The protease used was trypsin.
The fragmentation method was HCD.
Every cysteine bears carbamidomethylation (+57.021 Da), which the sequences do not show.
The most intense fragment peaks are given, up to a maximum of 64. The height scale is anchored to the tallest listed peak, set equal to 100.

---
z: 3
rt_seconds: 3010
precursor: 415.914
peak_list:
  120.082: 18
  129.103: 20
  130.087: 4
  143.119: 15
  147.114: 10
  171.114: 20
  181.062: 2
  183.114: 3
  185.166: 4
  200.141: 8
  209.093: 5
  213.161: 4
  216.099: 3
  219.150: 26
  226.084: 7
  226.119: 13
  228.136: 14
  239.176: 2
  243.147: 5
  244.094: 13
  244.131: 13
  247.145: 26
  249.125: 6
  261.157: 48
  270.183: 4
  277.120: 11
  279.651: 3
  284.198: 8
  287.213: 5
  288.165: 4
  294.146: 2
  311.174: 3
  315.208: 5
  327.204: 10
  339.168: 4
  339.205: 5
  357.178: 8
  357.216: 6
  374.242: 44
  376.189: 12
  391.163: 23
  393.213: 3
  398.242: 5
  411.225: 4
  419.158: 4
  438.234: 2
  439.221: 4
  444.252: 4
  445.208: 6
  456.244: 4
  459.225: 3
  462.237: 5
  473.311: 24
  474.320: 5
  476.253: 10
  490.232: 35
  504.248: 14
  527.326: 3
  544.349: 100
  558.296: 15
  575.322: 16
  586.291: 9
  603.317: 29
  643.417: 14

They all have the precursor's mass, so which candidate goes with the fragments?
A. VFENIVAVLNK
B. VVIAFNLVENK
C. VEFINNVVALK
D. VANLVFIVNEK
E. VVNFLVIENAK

Choose A, VFENIVAVLNK.

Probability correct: 0.99
Peak annotations: y5 544.349 | y2 261.157 | y3 374.242 | b4 490.232 | b5 603.317 | b2 247.145 | a2 219.150 | y4 473.311 | FEN internal 391.163 | VA internal 171.114 | y1-18 129.103 | imm(F) 120.082 | a5 575.322 | VA-28 internal 143.119 | NI internal 228.136 | y6 643.417 | FENI internal 504.248 | y2-17 244.131 | EN internal 244.094 | b3 376.189 | FE internal 277.120 | y1 147.114 | NIV internal 327.204 | b5-17 586.291 | NI-28 internal 200.141 | ENI internal 357.178 | IVA internal 284.198 | EN-18 internal 226.084 | y3-17 357.216 | FE-28 internal 249.125 | y2-18 243.147 | a4 462.237 | NIVA internal 398.242 | y1-17 130.087 | IV internal 213.161 | IV-28 internal 185.166 | ENIV internal 456.244 | VAV internal 270.183 | ENI-18 internal 339.168 | y5-17 527.326 | EN-28 internal 216.099